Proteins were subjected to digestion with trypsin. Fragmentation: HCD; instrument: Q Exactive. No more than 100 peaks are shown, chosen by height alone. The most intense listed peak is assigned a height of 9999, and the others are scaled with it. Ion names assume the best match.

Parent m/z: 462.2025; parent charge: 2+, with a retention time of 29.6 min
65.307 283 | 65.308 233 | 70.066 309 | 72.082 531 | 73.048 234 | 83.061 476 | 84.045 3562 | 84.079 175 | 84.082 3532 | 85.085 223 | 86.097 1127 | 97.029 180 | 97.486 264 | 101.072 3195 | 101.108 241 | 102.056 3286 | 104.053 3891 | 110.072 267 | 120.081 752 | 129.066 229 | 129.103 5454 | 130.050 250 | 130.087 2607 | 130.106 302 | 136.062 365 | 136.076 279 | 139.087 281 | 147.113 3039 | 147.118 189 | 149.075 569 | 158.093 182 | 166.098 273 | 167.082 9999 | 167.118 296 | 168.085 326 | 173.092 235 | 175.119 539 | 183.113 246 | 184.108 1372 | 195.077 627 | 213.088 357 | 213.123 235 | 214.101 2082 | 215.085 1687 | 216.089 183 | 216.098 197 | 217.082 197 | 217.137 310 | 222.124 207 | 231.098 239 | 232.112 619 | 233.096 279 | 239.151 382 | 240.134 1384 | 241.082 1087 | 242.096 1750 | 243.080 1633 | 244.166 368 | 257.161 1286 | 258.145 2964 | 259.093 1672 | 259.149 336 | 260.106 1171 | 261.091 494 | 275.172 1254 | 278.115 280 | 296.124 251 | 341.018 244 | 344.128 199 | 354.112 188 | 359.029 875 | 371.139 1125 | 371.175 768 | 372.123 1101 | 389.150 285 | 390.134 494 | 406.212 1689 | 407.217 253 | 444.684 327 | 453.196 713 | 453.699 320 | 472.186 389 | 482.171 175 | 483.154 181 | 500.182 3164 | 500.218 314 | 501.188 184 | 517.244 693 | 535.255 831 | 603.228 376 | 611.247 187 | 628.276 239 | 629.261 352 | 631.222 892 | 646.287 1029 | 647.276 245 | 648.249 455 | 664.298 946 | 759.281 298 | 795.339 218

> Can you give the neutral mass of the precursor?
The expression (m/z − 1.00728) × 2 evaluates to 922.390 Da.

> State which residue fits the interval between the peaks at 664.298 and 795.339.
Gap 131.041: methionine (M), residue mass 131.040.

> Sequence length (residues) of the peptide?
Peptide length = 7 residues.

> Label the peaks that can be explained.
147.11 is y1, 275.17 is y2, 406.21 is y3, 535.26 is y4, 664.30 is y5, 795.34 is y6, 260.11 is b2, 389.15 is b3, 129.10 is y1-18, 130.09 is y1-17, 257.16 is y2-18, 258.15 is y2-17, 517.24 is y4-18, 646.29 is y5-18, 647.28 is y5-17, 242.10 is b2-18, 243.08 is b2-17, 371.14 is b3-18, 372.12 is b3-17, 500.18 is b4-18, 631.22 is b5-18, 759.28 is b6-18, 101.07 is a1, 232.11 is a2, 453.20 is p-18^2+, 390.13 is internal-MEE, 84.05 is immonium E-18, 84.08 is immonium K-17, 101.11 is immonium K, 102.06 is immonium E, 104.05 is immonium M, 85.09 is immonium K-17 iso1, 130.11 is y1-18 iso1, 259.15 is y2-17 iso1, 407.22 is y3 iso1, 453.70 is p-18^2+ iso1, 501.19 is b4-18 iso1

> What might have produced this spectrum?
QMEEMQK - 99%

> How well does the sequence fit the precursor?
theoretical_mz=462.2017; error=+1.7 ppm.

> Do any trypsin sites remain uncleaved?
The peptide contains none.

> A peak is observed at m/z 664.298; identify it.
For m/z 664.298, the assignment is y5: the last 5 residues (EEMQK), charge 1+.